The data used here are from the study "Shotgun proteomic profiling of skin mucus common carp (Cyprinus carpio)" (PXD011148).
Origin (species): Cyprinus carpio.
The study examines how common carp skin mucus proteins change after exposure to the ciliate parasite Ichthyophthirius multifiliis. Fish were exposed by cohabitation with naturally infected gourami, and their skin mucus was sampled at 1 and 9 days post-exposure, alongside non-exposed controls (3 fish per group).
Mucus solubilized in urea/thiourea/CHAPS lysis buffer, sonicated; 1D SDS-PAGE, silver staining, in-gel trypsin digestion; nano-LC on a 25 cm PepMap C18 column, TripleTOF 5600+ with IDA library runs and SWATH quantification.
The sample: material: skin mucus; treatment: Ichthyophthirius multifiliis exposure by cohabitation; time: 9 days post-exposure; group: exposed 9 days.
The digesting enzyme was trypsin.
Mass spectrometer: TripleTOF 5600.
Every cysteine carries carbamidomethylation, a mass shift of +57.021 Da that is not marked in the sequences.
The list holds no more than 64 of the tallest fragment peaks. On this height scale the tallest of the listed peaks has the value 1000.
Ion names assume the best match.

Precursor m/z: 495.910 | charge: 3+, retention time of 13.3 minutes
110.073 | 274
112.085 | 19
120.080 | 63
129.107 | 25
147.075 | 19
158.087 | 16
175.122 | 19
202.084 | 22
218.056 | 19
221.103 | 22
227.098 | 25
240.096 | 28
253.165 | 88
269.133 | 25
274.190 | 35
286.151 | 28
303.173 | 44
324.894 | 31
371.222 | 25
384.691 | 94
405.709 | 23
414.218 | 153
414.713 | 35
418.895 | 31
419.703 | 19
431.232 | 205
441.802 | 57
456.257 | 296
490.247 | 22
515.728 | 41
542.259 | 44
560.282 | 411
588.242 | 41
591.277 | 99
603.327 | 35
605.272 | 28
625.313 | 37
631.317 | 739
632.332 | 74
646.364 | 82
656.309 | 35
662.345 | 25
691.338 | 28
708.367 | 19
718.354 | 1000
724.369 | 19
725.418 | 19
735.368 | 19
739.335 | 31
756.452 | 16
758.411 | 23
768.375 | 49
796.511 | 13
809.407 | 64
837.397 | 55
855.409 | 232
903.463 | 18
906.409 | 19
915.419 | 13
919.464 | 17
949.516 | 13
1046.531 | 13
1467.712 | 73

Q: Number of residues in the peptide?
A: 12 residues.

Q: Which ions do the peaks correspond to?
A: 431.23 y3; 560.28 y4; 631.32 y5; 768.38 y6; 384.69 y6(2+); 456.26 b4; 603.33 b5; 718.35 b6; 855.41 b7; 656.31 b11(2+); 286.15 y2-NH3; 253.17 b2-NH3; 837.40 b7-H2O; 110.07 imm H; 120.08 imm F

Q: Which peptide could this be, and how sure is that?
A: LRADFDHAEQQR (confident, 99%)